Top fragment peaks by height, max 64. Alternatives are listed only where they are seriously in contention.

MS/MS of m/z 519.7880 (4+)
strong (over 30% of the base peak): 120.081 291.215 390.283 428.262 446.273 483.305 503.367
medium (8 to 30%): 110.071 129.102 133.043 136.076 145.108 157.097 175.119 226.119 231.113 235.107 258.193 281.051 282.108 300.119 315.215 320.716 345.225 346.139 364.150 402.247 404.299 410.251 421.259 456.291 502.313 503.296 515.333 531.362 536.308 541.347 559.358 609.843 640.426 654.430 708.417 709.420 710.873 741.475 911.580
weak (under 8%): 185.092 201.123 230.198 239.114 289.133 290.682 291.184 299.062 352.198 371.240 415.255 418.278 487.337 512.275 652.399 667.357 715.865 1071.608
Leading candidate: (itraq4)-LSTLPSDFC(cam)GLTHLVK(itraq4)
Confidence: very high
PTMs: an iTRAQ 4-plex tag on the N-terminus, carbamidomethylation on C9 and an iTRAQ 4-plex tag on K16; Chemical formula: C88[13C]6H154N22[15N]2O26S; Monoisotopic mass: 2075.1329 Da; Mass error: -4.8 ppm; Matched intensity: 66%; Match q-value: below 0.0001; Organism: Mus musculus; Neutral mass: 2075.123 Da; Order taken from the database: G10-L11
Interpreted peaks: 110.071: imm H; 120.081: imm F; 133.043: imm C(cam); 145.108: cleaved tag; 157.097: PS-CO internal; 185.092: PS internal; 230.198: a1; 239.114: TH internal; 258.193: b1; 282.108: PSD-H2O internal; 291.215: y1; 300.119: PSD internal; 320.716: y4++; 345.225: b2; 352.198: LTH internal; 371.240: y5++; 390.283: y2; 418.278: a3; 428.262: b3-H2O; 446.273: b3; 456.291: y7++; 503.367: y3; 531.362: a4; 536.308: y8++; 541.347: b4-H2O; 559.358: b4; 609.843: y9++; 640.426: y4; 667.357: y10++; 710.873: y11++; 741.475: y5; 911.580: y7; 1071.608: y8

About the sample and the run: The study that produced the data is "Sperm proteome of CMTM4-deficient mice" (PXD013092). This sample is of Mus musculus origin. Sample conditions: material: sperm; itraq mix: Cmtm4 knockout and wild type. Cleaved with trypsin. The instrument was Q Exactive.